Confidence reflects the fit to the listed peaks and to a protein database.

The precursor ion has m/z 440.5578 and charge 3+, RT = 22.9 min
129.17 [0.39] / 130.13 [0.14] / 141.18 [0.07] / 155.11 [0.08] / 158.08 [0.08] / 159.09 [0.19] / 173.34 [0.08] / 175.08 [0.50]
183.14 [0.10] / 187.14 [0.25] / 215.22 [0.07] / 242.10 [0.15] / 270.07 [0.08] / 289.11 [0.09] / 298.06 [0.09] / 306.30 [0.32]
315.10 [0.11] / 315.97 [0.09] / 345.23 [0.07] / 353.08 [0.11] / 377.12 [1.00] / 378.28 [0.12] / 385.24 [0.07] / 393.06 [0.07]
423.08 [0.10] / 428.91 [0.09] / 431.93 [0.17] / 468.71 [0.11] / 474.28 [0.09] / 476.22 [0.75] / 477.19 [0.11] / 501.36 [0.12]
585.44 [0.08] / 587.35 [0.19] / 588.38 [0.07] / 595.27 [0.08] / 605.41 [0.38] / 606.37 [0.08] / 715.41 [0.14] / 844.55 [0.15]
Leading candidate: LKASEGEEVAMR
P(correct): 99%
Chemical formula: C54H94N16O20S | Precursor mass error: -2.7 ppm | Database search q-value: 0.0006 | Order taken from the database: L1-K2, A3-E7
Interpreted peaks:
158.08	y1-NH3
175.08	y1
242.10	b2
289.11	y2-NH3
306.30	y2
377.12	y3
378.28	y3+i
423.08	b8²⁺
476.22	y4
477.19	y4+i
501.36	a5
587.35	y5-H2O
605.41	y5
606.37	y5+i
715.41	b7
844.55	b8

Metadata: Organism of origin: Methylorubrum extorquens PA1. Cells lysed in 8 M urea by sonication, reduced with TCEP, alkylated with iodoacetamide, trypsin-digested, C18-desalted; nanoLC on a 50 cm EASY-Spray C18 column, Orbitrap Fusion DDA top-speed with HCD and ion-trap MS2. Recorded for this sample: strain: PA1; material: bacterial cells; setting: in planta (Arabidopsis thaliana phyllosphere). The proteins had been digested by trypsin. Fragmentation: HCD; instrument: Orbitrap Fusion. Expect fragment mass errors of up to 0.5 m/z.